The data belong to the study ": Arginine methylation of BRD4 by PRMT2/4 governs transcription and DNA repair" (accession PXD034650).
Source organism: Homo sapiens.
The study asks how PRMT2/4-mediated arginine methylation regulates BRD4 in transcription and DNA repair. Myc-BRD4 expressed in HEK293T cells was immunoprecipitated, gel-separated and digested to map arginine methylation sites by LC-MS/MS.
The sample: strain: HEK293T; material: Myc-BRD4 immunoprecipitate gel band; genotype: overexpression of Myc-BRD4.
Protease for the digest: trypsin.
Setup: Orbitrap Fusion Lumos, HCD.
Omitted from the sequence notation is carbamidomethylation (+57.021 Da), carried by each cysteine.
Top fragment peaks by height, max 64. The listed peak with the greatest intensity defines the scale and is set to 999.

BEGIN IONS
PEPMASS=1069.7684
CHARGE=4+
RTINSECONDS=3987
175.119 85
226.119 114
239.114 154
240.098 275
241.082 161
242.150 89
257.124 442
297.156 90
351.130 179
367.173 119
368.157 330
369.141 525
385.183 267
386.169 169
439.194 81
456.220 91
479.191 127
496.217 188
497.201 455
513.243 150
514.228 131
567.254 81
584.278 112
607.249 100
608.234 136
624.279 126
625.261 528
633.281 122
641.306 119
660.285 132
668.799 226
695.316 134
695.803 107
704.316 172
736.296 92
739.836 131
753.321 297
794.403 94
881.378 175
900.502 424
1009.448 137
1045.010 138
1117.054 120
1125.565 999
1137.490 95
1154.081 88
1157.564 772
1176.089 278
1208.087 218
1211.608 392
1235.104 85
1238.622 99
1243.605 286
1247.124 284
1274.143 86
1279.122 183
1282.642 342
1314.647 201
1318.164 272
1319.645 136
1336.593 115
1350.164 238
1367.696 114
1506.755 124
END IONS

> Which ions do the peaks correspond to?
| m/z | ion |
|---|---|
| 175.119 | y1 |
| 226.119 | internal PQ |
| 241.082 | b2 |
| 242.150 | internal AAV |
| 257.124 | internal QQ |
| 297.156 | internal PQA |
| 351.130 | b3-H2O |
| 368.157 | internal EQQ-H2O |
| 369.141 | b3 |
| 385.183 | internal QQQ |
| 386.169 | internal EQQ |
| 456.220 | internal QQQA |
| 479.191 | b4-H2O |
| 497.201 | b4 |
| 513.243 | internal QQQQ |
| 514.228 | internal EQQQ |
| 607.249 | b5-H2O |
| 608.234 | b5-NH3 |
| 625.261 | b5 |
| 736.296 | b6-NH3 |
| 753.321 | b6 |
| 794.403 | y13++ |
| 881.378 | b7 |
| 900.502 | y7 |
| 1009.448 | b8 |
| 1045.010 | y18++ |
| 1125.565 | y20-CH4SO++ |
| 1137.490 | b9 |
| 1157.564 | y20++ |
| 1176.089 | y21-CH4SO++ |
| 1208.087 | y21++ |
| 1211.608 | y22-CH4SO++ |
| 1235.104 | y22-NH3++ |
| 1243.605 | y22++ |
| 1247.124 | y23-CH4SO++ |
| 1279.122 | y23++ |
| 1282.642 | y24-CH4SO++ |
| 1314.647 | y24++ |
| 1318.164 | y25-CH4SO++ |
| 1336.593 | b11 |
| 1350.164 | y25++ |

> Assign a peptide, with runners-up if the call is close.
* [-17.0265]-QEQQQQQQQQAAAVAAAATPQAQSSQPQSM[+15.9949]LDQQRELAR [0.99]

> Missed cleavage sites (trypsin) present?
Total missed: 1 (after R35).